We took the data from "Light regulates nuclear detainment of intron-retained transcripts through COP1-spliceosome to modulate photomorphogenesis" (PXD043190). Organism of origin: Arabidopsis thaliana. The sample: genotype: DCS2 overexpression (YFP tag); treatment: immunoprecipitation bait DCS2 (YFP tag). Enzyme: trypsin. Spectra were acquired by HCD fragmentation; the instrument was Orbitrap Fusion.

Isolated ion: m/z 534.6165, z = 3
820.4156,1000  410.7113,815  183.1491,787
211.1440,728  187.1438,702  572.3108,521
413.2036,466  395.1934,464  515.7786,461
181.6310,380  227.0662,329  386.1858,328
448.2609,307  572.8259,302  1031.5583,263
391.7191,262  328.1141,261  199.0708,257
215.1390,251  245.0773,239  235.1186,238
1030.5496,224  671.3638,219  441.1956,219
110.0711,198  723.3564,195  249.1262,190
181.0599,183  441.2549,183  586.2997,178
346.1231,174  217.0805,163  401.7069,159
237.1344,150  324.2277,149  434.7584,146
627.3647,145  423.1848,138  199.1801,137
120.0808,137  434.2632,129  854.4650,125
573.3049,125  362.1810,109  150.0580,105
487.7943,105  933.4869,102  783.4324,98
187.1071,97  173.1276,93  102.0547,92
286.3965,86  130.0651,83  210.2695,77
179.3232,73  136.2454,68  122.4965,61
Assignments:
150.0580	y1
249.1262	y2
386.1858	y3
586.2997	y5
723.3564	y6
362.1810	y6(2+)
820.4156	y7
410.7113	y7(2+)
933.4869	y8
1030.5496	y9
515.7786	y9(2+)
572.3108	y10(2+)
245.0773	b2
346.1231	b3
401.7069	y7-H2O(2+)
227.0662	b2-H2O
328.1141	b3-H2O
441.1956	b4-H2O
102.0547	a1
217.0805	a2
183.1491	internal LP-CO
187.1438	internal TI-CO
211.1440	internal LP
215.1390	internal TI
235.1186	internal PH
237.1344	internal VH
324.2277	internal ILP
671.3638	internal PHTVHV
110.0711	immonium H
1031.5583	y9 13C
Putative peptide: EDTILPLPHTVHVM - almost certain
Modified residues: none
Calculated mass: 1600.8283 Da
Mass error: -0.4 ppm
Explained intensity: 67%
Cleavages seen: 11 of 13